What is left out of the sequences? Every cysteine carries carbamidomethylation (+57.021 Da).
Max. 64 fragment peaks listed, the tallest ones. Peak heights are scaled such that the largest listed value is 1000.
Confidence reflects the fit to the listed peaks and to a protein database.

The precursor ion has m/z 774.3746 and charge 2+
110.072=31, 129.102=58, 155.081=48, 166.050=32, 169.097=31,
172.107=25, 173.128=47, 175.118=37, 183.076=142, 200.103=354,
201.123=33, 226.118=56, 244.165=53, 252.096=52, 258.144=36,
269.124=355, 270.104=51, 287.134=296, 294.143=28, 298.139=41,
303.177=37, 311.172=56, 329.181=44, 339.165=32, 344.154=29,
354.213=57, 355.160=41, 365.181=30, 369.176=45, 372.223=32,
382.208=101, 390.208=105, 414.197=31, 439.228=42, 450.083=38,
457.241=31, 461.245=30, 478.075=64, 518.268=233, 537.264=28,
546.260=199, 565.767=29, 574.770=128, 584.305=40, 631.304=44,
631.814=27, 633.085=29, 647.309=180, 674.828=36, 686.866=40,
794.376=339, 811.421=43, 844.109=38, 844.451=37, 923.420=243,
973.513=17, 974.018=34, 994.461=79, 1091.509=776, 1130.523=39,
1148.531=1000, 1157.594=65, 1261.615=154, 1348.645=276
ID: AQSLGPAEFQ[Deamidated]GASQR (confidence 0.99)
Modified residues: deamidation on Q10; Chemical formula: C65H102N20O24; Monoisotopic mass: 1546.7376 Da; Error: -1.9 ppm; Cleavages seen: 13 of 14; Order not fixed by the main ion series: A1-Q2
Fragment annotation:
y11	1148.531
y10	1091.509
b3-18	269.124
b2	200.103
y7	794.376
b3	287.134
y13	1348.645
y8	923.420
y5	518.268
y10^2	546.260
y6	647.309
y12	1261.615
b2-17	183.076
y11^2	574.770
y3	390.208
b4-18	382.208
y9	994.461
int. GPA	226.118
int. QSL-18	311.172
b3-17	270.104
int. GP	155.081
int. SL-28	173.128
int. QSL	329.181
b5-18	439.228
int. GPAE	355.160
int. PAE	298.139
y11-18	1130.523
y1	175.118
y2	303.177
int. SLG	258.144
y13^2	674.828
int. SL	201.123
int. PA	169.097
b5	457.241
y4	461.245
int. GASQ	344.154
y11-18^2	565.767
b6-17	537.264
a2	172.107

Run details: Organism(s): Homo sapiens. The proteins had been digested by trypsin. MS/MS fragmentation: HCD.